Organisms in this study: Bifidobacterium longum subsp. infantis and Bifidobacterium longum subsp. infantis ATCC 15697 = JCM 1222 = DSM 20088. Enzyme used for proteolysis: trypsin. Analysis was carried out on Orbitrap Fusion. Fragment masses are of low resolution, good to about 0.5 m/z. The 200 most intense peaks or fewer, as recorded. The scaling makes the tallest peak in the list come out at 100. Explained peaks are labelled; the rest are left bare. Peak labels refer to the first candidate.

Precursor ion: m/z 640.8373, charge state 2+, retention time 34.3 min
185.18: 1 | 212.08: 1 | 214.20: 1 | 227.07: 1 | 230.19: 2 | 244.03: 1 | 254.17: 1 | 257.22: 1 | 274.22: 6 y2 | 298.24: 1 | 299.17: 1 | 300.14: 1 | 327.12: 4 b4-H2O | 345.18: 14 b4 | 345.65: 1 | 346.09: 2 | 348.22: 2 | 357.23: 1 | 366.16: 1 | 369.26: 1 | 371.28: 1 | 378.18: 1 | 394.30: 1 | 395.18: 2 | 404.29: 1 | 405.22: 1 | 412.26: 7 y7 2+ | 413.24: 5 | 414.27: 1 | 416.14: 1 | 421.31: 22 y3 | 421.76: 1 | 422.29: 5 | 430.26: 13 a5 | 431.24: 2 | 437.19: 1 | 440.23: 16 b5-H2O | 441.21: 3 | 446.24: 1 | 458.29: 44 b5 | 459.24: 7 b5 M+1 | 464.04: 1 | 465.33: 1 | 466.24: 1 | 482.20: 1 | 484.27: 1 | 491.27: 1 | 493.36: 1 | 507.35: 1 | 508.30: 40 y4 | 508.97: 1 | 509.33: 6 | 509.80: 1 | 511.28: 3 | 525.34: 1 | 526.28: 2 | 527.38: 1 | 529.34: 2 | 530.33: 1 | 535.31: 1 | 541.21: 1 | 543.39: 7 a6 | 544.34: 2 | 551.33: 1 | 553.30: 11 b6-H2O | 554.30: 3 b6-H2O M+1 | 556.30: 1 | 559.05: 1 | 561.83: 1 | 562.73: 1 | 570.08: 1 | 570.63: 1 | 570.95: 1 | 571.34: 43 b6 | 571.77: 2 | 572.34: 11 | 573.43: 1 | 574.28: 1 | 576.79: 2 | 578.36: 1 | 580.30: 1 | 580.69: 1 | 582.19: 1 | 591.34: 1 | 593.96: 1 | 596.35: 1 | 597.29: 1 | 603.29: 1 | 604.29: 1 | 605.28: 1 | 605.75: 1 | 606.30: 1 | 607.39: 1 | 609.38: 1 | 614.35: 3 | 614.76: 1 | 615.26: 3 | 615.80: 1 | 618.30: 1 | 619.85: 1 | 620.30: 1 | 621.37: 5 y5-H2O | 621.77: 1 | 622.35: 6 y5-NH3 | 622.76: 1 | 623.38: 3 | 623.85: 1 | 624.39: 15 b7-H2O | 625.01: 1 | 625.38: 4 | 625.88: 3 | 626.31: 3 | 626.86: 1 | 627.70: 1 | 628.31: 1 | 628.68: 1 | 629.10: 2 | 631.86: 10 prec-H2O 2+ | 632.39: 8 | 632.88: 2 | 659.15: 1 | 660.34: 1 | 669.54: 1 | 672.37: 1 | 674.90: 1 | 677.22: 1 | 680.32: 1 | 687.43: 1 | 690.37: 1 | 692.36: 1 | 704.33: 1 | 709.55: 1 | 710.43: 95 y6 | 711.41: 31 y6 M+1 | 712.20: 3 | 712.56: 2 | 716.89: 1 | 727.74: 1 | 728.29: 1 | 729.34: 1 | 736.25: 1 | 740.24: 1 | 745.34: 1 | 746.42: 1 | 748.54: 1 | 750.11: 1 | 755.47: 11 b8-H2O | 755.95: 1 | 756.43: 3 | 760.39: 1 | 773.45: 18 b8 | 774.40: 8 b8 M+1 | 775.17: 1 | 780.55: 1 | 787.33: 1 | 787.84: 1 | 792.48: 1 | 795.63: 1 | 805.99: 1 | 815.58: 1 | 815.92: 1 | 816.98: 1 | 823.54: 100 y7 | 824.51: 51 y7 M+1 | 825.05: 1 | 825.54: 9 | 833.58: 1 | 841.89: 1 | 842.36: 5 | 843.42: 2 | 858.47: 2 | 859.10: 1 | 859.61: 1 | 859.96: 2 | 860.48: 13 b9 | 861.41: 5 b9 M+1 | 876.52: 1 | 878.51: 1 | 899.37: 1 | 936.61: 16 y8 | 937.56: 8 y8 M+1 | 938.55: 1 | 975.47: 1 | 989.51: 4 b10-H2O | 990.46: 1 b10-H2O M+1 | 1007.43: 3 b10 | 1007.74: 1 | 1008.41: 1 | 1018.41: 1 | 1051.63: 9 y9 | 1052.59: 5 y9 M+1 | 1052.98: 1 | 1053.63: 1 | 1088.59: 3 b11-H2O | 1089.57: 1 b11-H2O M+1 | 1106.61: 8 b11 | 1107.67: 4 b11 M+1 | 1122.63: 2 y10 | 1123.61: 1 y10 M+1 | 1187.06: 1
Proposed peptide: TGADIIAMSFVR
Assignment confidence: near certain, 99%
Calculated monoisotopic mass: 1279.6595 Da | Matched intensity: 75% | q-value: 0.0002 | Order not shown by the fragments: T1-G2, A7-M8